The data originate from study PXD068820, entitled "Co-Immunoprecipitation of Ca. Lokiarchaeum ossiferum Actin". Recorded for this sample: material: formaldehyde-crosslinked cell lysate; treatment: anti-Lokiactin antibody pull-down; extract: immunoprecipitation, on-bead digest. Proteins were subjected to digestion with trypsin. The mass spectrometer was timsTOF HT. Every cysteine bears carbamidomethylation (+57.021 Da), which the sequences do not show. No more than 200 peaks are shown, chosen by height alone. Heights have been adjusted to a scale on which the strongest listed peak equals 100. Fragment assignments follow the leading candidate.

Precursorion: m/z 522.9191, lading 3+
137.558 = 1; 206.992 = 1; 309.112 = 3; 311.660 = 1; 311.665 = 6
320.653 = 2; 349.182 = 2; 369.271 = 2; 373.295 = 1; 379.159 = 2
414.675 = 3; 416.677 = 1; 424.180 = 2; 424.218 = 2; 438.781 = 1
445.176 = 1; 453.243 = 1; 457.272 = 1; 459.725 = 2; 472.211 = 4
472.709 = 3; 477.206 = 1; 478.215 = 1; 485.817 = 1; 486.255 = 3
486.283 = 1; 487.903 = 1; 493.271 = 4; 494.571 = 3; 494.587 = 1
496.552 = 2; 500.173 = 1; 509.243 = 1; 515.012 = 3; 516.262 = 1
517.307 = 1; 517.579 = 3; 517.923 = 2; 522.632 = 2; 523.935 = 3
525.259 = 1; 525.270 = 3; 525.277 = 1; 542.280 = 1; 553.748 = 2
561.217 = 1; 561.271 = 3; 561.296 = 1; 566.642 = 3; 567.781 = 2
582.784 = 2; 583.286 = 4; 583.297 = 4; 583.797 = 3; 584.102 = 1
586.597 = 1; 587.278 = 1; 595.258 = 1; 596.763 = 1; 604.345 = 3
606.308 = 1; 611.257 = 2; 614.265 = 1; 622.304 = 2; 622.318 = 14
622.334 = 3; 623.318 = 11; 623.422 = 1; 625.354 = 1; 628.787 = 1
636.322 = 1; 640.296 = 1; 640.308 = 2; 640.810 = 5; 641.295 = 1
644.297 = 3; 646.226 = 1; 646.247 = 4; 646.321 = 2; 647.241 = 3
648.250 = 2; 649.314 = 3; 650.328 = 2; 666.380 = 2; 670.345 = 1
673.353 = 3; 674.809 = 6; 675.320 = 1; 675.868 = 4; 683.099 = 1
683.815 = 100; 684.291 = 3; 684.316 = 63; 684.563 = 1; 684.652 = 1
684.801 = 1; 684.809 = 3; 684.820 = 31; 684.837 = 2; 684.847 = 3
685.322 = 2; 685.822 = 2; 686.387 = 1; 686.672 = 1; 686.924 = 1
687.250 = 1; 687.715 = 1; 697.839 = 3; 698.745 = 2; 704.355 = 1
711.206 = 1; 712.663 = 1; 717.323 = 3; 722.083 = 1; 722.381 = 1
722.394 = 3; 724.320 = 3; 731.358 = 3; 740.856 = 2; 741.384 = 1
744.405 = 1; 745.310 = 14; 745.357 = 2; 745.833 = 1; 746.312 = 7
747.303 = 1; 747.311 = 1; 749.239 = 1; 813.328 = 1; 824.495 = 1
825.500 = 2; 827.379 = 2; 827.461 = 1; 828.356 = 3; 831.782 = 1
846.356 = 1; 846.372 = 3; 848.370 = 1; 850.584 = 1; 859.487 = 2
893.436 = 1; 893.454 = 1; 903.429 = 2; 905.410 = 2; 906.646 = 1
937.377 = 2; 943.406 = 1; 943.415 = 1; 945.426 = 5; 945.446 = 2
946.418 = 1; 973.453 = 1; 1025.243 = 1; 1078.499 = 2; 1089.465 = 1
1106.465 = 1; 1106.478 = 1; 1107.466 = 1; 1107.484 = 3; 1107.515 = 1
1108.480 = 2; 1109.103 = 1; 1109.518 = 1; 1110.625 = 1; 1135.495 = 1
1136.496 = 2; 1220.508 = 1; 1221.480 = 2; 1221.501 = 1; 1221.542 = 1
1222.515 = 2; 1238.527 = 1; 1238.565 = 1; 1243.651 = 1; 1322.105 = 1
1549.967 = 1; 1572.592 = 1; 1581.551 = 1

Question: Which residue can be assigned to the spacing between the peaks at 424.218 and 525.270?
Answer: It works out to 101.052, which fits threonine (T) (residue mass 101.048).

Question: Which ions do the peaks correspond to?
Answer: 424.218 y3, 525.270 y4, 622.318 y5, 311.665 y5++, 893.436 y8, 582.784 y10++, 640.296 y11++, 683.815 y12++, 846.356 b8, 945.426 b9, 704.355 y6-NH3, 516.262 y9-H2O++, 674.809 y12-H2O++, 414.675 b8-H2O++, 379.159 int TYN, 623.318 y5 isotope, 684.316 y12++ isotope

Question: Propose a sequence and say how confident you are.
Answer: SISDDRGDVPTYNK
Confidence: 99%
Could also be: none in contention

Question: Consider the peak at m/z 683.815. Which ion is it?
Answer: Assignment for m/z 683.815: y12++, i.e. the last 12 residues (SDDRGDVPTYNK), charge 2+.